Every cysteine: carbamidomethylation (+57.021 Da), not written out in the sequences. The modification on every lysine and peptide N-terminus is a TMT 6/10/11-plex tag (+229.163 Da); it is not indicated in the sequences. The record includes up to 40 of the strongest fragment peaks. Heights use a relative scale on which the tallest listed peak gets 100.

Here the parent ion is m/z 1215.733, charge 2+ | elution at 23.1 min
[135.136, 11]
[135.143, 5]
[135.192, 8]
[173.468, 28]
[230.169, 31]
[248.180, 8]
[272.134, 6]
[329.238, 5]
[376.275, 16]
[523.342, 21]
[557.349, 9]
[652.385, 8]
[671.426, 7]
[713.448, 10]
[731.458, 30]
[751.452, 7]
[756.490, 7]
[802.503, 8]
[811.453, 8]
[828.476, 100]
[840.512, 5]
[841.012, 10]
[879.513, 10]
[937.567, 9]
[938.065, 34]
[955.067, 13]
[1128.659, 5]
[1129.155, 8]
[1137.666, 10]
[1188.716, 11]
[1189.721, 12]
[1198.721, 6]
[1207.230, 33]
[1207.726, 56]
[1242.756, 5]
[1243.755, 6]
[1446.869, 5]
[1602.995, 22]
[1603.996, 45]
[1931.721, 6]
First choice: VIDRN(deam)GKPVIQVEFK, 99%
Monoisotopic mass: 2429.4615 Da; Backbone bonds with an ion: 10 of 14; Protein: Heat shock protein 70-like protein (CTHT_0007430, G0RYP6); Location: 92-106; Observed mass: 2429.451 Da; Order not fixed by the main ion series: I2-D3, G6-K7, P8-I10
Labelled peaks: 376.275 y1, 523.342 y2, 652.385 y3, 751.452 y4, 879.513 y5, 1188.716 y8, 1602.995 y10, 937.567 y12++, 329.238 b1, 557.349 b3, 713.448 b4, 828.476 b5, 1242.756 b7, 840.512 b11++, 811.453 b5-NH3, 1207.230 prec-NH3++, 272.134 internal DR, 230.169 intact tag, 841.012 b11++ M+1, 1189.721 y8 M+1, 1207.726 prec-NH3++ M+1, 1243.755 b7 M+1

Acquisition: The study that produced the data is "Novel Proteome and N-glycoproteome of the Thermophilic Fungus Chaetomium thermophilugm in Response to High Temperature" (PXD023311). The sample was taken from Thermochaetoides thermophila. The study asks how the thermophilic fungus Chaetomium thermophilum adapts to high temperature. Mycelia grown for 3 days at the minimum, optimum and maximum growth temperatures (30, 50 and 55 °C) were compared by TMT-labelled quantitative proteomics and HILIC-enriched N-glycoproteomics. The proteins underwent trypsin digestion. MS/MS on Q Exactive Plus, fragmentation by HCD.